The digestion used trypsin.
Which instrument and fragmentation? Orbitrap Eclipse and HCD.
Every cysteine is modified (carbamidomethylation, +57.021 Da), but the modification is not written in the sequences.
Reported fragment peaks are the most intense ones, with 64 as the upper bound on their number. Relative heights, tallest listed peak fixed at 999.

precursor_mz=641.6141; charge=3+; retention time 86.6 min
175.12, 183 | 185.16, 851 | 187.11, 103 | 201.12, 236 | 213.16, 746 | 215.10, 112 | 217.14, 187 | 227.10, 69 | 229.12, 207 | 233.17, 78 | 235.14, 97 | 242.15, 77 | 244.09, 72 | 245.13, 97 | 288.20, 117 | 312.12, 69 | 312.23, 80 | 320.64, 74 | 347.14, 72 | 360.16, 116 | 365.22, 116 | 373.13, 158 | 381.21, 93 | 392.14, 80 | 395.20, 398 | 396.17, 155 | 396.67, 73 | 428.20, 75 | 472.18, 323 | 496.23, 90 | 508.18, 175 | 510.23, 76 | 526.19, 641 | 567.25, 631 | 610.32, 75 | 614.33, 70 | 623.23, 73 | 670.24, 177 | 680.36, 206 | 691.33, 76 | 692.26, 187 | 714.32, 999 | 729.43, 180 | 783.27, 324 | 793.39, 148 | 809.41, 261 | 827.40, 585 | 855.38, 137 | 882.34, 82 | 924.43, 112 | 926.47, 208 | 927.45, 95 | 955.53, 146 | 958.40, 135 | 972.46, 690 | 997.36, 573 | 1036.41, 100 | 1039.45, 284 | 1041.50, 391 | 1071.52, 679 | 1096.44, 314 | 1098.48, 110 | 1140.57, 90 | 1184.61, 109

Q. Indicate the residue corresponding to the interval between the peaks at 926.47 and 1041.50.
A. The interval measures 115.03 and matches aspartate (D), residue mass 115.03.

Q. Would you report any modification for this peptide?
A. No, there is none to report.

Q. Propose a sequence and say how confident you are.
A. HDGSEPCVDVLFGDGYR (confident)

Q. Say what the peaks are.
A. y1 (175.12) | internal VL-CO (185.16) | internal VD-CO (187.11) | internal VL (213.16) | internal VD (215.10) | internal EP (227.10) | b6(2+) (312.12) | b7(2+) (392.14) | y3 (395.20) | internal PCVD (472.18) | b5-H2O (508.18) | y4 (510.23) | b5 (526.19) | y5 (567.25) | y6 (714.32) | b7 (783.27) | y7 (827.40) | b8 (882.34) | y8 (926.47) | b9 (997.36) | y9 (1041.50) | b10 (1096.44) | y10 (1140.57)

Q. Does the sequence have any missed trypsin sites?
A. Missed sites: 0.

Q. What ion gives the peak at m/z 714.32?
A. m/z 714.32 is y6: the last 6 residues (FGDGYR), charge 1+.

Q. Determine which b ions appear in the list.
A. b5, b6, b7, b8, b9 and b10.